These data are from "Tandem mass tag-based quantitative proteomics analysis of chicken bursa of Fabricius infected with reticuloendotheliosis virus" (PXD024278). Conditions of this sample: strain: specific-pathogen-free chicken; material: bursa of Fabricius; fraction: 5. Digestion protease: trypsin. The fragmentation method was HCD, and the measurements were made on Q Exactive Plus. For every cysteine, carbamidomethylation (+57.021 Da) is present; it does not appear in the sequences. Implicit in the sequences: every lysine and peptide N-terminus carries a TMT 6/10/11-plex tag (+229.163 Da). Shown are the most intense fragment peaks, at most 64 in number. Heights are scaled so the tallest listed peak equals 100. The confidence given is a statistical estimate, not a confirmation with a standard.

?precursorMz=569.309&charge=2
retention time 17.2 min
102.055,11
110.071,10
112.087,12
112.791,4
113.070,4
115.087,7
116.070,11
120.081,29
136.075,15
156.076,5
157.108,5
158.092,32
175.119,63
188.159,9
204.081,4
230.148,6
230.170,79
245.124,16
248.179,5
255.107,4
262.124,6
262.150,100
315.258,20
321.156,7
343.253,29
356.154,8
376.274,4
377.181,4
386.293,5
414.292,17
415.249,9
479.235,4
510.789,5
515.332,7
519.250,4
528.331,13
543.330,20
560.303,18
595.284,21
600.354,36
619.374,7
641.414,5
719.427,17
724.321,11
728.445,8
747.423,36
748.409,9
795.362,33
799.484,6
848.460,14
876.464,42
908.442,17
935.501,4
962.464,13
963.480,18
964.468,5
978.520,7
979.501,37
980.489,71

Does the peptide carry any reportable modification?
Nope.

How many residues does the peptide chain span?
It contains 8 residues.

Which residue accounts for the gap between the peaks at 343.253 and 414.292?
The match is alanine (A): gap 71.039, residue mass 71.037.

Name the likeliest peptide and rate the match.
LAEGFESR 99%

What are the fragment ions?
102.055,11 imm(E)
110.071,10 ?
112.087,12 imm(R-NH3)
112.791,4 ?
113.070,4 ?
115.087,7 ?
116.070,11 ?
120.081,29 imm(F)
136.075,15 ?
156.076,5 ?
157.108,5 y1-H2O
158.092,32 y1-NH3
175.119,63 y1
188.159,9 ?
204.081,4 ?
230.148,6 ?
230.170,79 whole tag
245.124,16 y2-NH3
248.179,5 ?
255.107,4 ?
262.124,6 ?
262.150,100 y2
315.258,20 a1
321.156,7 ?
343.253,29 b1
356.154,8 ?
376.274,4 ?
377.181,4 ?
386.293,5 a2
414.292,17 b2
415.249,9 ?
479.235,4 ?
510.789,5 ?
515.332,7 ?
519.250,4 ?
528.331,13 ?
543.330,20 b3
560.303,18 precursor-H2O^2
595.284,21 y5
600.354,36 b4
619.374,7 ?
641.414,5 ?
719.427,17 a5
724.321,11 y6
728.445,8 ?
747.423,36 b5
748.409,9 ?
795.362,33 y7
799.484,6 ?
848.460,14 ?
876.464,42 b6
908.442,17 ?
935.501,4 ?
962.464,13 ?
963.480,18 ?
964.468,5 ?
978.520,7 ?
979.501,37 ?
980.489,71 ?

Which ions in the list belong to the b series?
b1, b2, b3, b4, b5 and b6.

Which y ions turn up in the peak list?
y1, y2, y5, y6 and y7.